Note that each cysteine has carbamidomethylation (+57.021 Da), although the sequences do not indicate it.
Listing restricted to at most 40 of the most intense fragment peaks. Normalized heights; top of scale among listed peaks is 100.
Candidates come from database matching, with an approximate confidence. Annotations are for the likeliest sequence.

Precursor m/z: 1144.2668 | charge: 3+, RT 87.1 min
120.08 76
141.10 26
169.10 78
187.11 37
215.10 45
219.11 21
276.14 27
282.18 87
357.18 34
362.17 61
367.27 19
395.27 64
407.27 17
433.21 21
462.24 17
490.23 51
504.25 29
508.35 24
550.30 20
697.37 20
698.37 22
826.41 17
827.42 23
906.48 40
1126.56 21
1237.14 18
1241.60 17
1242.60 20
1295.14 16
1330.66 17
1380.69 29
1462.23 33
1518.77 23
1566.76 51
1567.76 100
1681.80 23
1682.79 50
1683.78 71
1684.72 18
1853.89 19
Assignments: b3 282.18, b2 169.10, Imm-F 120.08, b4 395.27, y8 906.48, y26^2 1462.23, y25^2 1380.69, a2 141.10, b5 508.35, y27^2 1518.77, y22^2 1237.14, y3 407.27
Proposed peptides:
1. PAILLYTADAGENWDRIPLSSQLPGDMVFIK | 0.90
Elemental formula: C157H244N38O46S | Theoretical neutral mass: 3429.7643 Da | Precursor error: +4.2 ppm | Matched intensity: 37% | Bonds covered: 8 of 30 | Residues whose order the peaks leave open: P1-A2, T7-D9, A10-L23, P24-V28, F29-K31

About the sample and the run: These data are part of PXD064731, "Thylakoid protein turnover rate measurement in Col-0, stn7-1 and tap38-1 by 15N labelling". The sample was obtained from Arabidopsis thaliana. Sample details: strain: Col-0; genotype: wild type; treatment: 15N metabolic labelling. Peptides were produced with trypsin as the protease. Measured on Orbitrap Exploris 240 (HCD).